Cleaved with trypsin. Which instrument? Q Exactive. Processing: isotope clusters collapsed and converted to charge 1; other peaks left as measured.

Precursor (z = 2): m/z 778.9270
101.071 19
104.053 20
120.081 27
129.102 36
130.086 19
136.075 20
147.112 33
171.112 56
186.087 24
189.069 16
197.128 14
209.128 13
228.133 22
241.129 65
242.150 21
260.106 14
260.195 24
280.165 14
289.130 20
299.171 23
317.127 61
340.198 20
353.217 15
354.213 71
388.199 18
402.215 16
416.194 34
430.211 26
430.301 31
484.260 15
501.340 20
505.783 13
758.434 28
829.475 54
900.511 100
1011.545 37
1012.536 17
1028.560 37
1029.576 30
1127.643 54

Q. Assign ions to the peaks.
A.
147.112,y1 +K
260.195,y2 +L
430.301,y4 +GL
501.340,y5 +A
758.434,y7 +EQ
829.475,y8 +A
900.511,y9 +A
1028.560,y10 +Q
1127.643,y11 +V
171.112,b2 +IG
242.150,b3 +A
299.171,b4 +G
430.211,b5 +M
129.102,y1-18
130.086,y1-17
1011.545,y10-17
505.783,y10-18^2
402.215,a5
186.087,GAG internal
189.069,GM internal
228.133,VQ internal
260.106,AGM internal
317.127,GAGM internal
416.194,GMVQ internal
101.071,imm Q
104.053,imm M

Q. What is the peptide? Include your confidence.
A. IGAGMVQAAEQAGLLK
Conf.: firm, 99%

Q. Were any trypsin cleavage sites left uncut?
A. It has none.

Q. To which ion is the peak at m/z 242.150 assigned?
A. m/z 242.150 is identified as b3, representing the first 3 residues (IGA), charge 1+.

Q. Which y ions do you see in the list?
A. y1, y2, y4, y5, y7, y8, y9, y10 and y11.